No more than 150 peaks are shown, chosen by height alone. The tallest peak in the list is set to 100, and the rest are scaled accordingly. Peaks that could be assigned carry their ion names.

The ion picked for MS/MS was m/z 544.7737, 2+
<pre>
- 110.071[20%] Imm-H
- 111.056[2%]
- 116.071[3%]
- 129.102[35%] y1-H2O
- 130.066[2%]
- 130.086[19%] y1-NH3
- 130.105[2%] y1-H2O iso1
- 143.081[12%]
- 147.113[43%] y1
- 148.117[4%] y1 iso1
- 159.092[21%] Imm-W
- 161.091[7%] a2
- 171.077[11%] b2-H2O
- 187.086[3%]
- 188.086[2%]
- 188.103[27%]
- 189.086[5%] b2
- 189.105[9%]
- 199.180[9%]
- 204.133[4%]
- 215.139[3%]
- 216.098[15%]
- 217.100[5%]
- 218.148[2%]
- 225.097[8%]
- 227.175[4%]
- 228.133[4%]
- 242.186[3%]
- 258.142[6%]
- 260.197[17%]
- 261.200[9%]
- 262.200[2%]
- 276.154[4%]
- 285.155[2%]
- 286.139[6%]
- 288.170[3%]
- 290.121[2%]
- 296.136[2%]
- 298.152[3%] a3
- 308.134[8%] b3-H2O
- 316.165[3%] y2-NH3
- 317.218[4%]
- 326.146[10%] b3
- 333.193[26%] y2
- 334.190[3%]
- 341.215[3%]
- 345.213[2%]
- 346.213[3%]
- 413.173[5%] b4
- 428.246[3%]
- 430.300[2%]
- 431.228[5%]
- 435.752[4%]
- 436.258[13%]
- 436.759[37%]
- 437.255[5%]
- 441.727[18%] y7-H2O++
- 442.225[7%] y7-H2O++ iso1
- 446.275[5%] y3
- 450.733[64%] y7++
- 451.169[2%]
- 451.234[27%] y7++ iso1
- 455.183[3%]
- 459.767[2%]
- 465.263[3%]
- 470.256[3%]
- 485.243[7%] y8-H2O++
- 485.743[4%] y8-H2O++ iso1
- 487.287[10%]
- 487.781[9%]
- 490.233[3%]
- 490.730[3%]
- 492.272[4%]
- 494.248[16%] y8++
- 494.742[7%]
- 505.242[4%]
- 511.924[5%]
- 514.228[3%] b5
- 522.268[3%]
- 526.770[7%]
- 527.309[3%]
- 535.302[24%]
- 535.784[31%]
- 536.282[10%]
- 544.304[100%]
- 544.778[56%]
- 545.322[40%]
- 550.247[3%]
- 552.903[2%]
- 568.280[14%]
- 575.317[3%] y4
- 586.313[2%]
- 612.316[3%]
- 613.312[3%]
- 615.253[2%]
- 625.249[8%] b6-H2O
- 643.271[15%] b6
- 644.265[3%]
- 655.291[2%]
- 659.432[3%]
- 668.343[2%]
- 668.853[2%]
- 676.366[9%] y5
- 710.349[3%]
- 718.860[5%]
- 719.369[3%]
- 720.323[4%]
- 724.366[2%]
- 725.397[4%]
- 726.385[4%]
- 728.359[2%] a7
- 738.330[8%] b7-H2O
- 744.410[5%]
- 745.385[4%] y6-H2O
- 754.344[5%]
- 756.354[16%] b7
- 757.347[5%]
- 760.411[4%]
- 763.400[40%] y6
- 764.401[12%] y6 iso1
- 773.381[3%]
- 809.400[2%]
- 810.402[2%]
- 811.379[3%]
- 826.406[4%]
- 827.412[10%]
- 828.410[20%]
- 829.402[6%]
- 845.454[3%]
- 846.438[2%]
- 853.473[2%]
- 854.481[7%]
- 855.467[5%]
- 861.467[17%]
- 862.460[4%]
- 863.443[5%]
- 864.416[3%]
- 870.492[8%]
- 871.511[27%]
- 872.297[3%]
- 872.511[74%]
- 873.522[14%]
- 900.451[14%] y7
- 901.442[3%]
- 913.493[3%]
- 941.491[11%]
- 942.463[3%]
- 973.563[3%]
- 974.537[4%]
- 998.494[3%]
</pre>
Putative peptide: TSHSTEIWK [99%]
Molecular formula: C48H73N13O16; Calculated monoisotopic mass: 1087.5298 Da; Precursor mass error: +2.8 ppm; Matched intensity: 35%; Backbone bonds with an ion: 8 of 8; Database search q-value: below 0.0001; Species: Cellulophaga lytica; Neutral mass: 1087.533 Da

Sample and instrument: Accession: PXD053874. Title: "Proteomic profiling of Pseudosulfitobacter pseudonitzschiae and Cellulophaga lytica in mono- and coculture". The study covers Cellulophaga lytica and Pseudosulfitobacter pseudonitzschiae. Proteins were cut into peptides with trypsin. The mass spectrometer used was Orbitrap Exploris 480, with HCD as the fragmentation method.